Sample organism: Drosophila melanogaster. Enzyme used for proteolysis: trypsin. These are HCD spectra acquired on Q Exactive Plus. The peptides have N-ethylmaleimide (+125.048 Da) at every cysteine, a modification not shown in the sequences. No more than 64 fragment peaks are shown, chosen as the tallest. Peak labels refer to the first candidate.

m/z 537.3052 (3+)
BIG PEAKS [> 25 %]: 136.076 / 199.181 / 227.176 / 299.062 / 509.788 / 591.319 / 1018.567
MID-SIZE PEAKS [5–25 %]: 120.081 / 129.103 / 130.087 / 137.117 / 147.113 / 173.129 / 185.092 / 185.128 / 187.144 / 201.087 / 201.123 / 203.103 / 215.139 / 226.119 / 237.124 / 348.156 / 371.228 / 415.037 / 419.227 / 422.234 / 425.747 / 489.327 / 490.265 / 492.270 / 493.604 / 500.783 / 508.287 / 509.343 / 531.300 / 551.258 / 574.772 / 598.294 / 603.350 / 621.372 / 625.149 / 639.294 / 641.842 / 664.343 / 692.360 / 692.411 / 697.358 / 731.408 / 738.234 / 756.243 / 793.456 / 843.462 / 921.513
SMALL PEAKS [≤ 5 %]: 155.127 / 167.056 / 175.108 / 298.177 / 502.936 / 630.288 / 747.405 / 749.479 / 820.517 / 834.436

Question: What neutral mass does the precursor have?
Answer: In daltons, 1608.894, from (m/z − 1.00728) × 3.

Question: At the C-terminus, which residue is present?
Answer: Arginine, written R.

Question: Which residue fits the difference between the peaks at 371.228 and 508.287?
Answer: The gap amounts to 137.059; the matching residue is histidine (H) at residue mass 137.059.

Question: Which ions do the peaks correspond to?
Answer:
185.13,y1
371.23,y3
508.29,y4
621.37,y5
692.41,y6
793.46,y7
921.51,y8
1018.57,y9
509.79,y9^2
591.32,y10^2
641.84,y11^2
227.18,b2
500.78,y9-H2O^2
199.18,a2
531.30,precursor-H2O^3
175.11,internal-TT-CO
185.09,internal-TT-H2O
187.14,internal-LT-CO
203.10,internal-TT
215.14,internal-LT
226.12,internal-PQ
136.08,Imm-Y

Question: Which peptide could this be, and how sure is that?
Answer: LLTTYPQTALHSVR[+10.0083], 0.99

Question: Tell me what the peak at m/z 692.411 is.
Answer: The ion observed at m/z 692.411 is y6. It represents the last 6 residues (ALHSVR), charge 1+.